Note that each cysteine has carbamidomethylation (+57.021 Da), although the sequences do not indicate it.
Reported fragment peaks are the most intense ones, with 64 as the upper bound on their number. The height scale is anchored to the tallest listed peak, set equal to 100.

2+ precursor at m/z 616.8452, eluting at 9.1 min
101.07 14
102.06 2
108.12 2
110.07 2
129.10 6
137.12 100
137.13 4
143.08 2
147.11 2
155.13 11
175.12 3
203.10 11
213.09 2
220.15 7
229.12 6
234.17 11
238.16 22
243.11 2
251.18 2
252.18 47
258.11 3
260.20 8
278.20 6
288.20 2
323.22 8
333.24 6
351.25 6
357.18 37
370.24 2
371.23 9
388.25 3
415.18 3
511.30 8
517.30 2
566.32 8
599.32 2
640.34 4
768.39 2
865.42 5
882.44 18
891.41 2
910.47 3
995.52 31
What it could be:
1) TK(+8)LNQESTAPK(+8): confident, 99%
Modified residues: a heavy SILAC label on K2 and a heavy SILAC label on K11
Elemental formula: C39[13C]12H89N11[15N]4O19
Cleavages seen: 9 of 10
Observed mass: 1231.676 Da
Assignments:
137.12  y1-H2O
252.18  y2
357.18  internal STAP
995.52  y9
238.16  b2
882.44  y8
101.07  imm Q
234.17  y2-H2O
155.13  y1
323.22  y3
566.32  y10²⁺
511.30  y5
220.15  b2-H2O
351.25  b3
333.24  b3-H2O
865.42  y8-NH3
640.34  y6
258.11  internal QE
910.47  b8
768.39  y7
102.06  imm E
243.11  internal NQ

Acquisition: Sample from Homo sapiens. Sample conditions: strain: HEK293T; material: nuclear extract pull-down; extract: mononucleosome pull-down, in-gel digest; bait: H2AK119ub1 mononucleosome and unmodified H2A mononucleosome mixed. Protein digestion was performed with trypsin. The instrument in this experiment was Q Exactive; ions were fragmented by HCD.